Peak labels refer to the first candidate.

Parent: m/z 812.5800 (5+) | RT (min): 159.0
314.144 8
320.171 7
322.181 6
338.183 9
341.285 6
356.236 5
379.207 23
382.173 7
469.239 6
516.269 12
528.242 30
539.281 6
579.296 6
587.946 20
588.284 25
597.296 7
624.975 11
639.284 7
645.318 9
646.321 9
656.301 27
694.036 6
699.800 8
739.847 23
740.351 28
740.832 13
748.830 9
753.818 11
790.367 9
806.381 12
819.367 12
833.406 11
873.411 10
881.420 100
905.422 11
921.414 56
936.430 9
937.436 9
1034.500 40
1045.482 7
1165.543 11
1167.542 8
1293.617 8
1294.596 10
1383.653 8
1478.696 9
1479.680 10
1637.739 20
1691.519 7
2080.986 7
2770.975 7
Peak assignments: GQQ internal = 314.144; VTH-H2O internal = 320.171; y2 = 322.181; VTH internal = 338.183; y3 = 379.207; PSVGQ internal = 469.239; y4 = 516.269; PGTSGQ internal = 528.242; y15+++ = 587.946; y15+++ M+1 = 588.284; PSVGQQ internal = 597.296; y5 = 645.318; y12++ = 739.847; y12++ M+1 = 740.351; y22+++ = 806.381; y15++ = 881.420; y7 = 921.414; y16-H2O++ = 936.430; y8 = 1034.500; y9 = 1165.543; y10 = 1293.617; b27++ = 1383.653; y12 = 1478.696
Best candidate: [+42.0106]-FVTHPGYDTGNGIQLPGTSGQQPSVGQQMIFEEHGFR (very likely, 90%)
Protein match: Fibronectin (FN1, P02751)
Position in protein: 2113-2149
Species: Homo sapiens
Precursor neutral mass: 4057.864 Da
Order taken from the database: F1-L15, P16-Q22, P23-V25, G26-Q27, F31-E32, F36-R37

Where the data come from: The sample is from Homo sapiens. Recorded for this sample: material: saphenous vein tissue; clinical group: normal saphenous vein; extract: 4 M guanidine hydrochloride extract. Acquired with HCD fragmentation.